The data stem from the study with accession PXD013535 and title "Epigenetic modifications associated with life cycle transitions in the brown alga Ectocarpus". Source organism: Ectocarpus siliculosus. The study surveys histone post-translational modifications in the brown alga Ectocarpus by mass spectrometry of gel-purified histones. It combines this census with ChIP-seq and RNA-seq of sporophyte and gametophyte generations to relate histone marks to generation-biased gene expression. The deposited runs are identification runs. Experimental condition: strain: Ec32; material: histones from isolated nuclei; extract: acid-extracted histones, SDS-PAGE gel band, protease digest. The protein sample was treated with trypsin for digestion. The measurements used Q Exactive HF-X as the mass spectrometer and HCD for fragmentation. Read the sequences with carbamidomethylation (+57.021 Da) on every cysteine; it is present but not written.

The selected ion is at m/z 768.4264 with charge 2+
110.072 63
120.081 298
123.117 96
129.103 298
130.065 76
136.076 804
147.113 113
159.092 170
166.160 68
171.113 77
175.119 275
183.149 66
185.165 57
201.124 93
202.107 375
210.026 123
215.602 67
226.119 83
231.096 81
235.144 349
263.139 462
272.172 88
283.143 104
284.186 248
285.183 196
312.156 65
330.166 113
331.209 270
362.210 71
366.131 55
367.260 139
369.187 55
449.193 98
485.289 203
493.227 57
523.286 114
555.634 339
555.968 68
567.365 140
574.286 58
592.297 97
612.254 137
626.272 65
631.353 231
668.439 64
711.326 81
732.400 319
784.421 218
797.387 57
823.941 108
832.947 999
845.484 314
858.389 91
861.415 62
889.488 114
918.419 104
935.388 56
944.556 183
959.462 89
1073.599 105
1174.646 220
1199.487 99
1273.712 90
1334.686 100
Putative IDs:
#1 VYVTEVLTGSQAIR, 99%
Chemical formula: C68H114N18O22
Calculated mass: 1534.8355 Da
Matched intensity: 36%
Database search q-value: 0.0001
From protein: peptidylprolyl isomerase (Esi_0076_0106, D8LST8)
Protein positions: 203-216
Protein's organism: Ectocarpus siliculosus
Precursor neutral mass: 1534.838 Da
Residues the ladder does not order: V1-Y2, G9-I13
Assigned peaks:
| m/z | ion |
|---|---|
| 136.076 | Imm-Y |
| 175.119 | y1 |
| 235.144 | a2 |
| 263.139 | b2 |
| 312.156 | int(VTE-H2O) |
| 330.166 | int(VTE) |
| 362.210 | b3 |
| 493.227 | int(YVTE) |
| 574.286 | b5-H2O |
| 592.297 | b5 |
| 631.353 | y6 |
| 732.400 | y7 |
| 845.484 | y8 |
| 944.556 | y9 |
| 1073.599 | y10 |
| 1174.646 | y11 |
| 1273.712 | y12 |